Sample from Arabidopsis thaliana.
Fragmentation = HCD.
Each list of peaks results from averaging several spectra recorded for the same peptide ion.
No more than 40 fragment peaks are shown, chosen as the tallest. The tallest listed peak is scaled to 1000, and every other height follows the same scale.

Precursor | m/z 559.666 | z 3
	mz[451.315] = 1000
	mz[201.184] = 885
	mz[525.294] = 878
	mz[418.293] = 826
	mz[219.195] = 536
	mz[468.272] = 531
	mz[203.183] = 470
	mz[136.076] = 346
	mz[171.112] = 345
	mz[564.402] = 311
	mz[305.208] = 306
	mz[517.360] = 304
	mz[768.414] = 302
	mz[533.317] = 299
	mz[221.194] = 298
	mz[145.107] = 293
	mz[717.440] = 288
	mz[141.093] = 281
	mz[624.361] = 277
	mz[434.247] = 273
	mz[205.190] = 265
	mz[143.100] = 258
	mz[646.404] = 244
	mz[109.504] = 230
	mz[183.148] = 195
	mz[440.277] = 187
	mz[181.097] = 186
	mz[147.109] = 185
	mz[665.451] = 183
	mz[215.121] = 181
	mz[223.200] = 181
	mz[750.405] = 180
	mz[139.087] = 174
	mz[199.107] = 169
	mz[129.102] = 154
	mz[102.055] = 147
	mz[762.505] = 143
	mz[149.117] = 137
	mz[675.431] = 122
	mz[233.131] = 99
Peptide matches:
  (+304.21)-YGVSGFPTLK(+304.21), probability 99%
Calculated mass: 1675.9759 Da
Protein match: Protein disulfide-isomerase like 2-1 (PDIL2-1, O22263)
Position in protein: 211-220
Organism: Arabidopsis thaliana
Explained peaks:
451.32: y1
564.40: y2
665.45: y3
468.27: b1
525.29: b2
624.36: b3
768.41: b5
750.41: b5-H2O
440.28: a1
136.08: imm. Y
305.21: cleaved tag